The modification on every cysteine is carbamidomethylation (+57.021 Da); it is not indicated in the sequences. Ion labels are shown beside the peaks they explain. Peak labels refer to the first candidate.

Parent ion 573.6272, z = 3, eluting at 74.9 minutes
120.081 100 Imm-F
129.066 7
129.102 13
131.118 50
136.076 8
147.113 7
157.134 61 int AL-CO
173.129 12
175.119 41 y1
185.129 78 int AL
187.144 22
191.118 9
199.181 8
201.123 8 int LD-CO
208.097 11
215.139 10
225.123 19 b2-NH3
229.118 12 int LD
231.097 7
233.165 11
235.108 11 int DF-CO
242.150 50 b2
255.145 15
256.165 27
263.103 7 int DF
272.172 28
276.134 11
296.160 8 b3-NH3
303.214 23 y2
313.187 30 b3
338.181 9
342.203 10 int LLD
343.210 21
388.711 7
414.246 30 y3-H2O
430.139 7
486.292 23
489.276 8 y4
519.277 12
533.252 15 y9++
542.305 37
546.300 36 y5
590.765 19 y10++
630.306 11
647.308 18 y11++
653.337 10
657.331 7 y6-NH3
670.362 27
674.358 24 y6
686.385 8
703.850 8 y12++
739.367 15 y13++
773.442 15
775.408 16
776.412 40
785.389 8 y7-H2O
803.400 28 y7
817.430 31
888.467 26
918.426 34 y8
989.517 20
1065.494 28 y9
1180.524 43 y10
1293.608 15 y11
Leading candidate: LQALLDFDEQGGEKR - almost certain
Formula: C74H119N21O26
Precursor mass error: -2.2 ppm
Cleavages seen: 12 of 14
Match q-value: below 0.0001
Source protein: Major vault protein (mvp, A0A8C4DMN4)
Protein positions: 136-150
Organism: Dicentrarchus labrax
Measured neutral mass: 1717.860 Da

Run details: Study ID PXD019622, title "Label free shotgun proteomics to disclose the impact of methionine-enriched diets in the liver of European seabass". The material is from Dicentrarchus labrax. Experimental condition: material: liver; time: 85 days of feeding. The protease here was trypsin. Analysis was carried out on Q Exactive.